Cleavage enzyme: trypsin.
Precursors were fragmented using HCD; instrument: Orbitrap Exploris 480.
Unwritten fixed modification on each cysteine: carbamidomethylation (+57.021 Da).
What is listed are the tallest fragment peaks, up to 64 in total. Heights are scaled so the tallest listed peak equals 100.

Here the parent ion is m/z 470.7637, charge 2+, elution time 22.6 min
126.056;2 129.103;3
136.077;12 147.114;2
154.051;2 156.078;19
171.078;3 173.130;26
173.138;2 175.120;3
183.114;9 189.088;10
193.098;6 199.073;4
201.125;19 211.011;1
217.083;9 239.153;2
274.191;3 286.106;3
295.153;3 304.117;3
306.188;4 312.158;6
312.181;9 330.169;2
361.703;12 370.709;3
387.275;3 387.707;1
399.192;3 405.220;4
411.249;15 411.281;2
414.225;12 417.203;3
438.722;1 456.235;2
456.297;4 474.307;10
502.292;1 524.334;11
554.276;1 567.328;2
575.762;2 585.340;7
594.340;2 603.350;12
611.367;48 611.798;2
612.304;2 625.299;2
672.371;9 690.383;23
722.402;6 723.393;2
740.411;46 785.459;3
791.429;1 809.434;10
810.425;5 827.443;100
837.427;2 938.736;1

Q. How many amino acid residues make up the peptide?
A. 8 residues.

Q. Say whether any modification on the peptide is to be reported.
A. No modifications to list.

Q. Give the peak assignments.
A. y1 = 156.078 | y2 = 312.181 | y3 = 411.249 | y4 = 524.334 | y5 = 611.367 | y5++ = 306.188 | y6 = 740.411 | y6++ = 370.709 | y7 = 827.443 | y7++ = 414.225 | b2 = 201.125 | b3 = 330.169 | b4 = 417.203 | b7 = 785.459 | y2-NH3 = 295.153 | y5-NH3 = 594.340 | y6-H2O = 722.402 | y6-H2O++ = 361.703 | y7-H2O = 809.434 | y7-H2O++ = 405.220 | b2-H2O = 183.114 | b3-H2O = 312.158 | b4-H2O = 399.192 | a2 = 173.130 | int SE-CO = 189.088 | int SE-H2O = 199.073 | int SE = 217.083 | int SES-H2O = 286.106 | int SES = 304.117 | int SLVR = 456.297

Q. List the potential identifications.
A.
1) ISESLVRH | 0.99

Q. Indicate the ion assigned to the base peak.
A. Peak m/z 827.443 -> y7: the last 7 residues (SESLVRH), charge 1+.

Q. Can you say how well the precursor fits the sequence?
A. Calc. m/z 470.7642, error -1.0 ppm.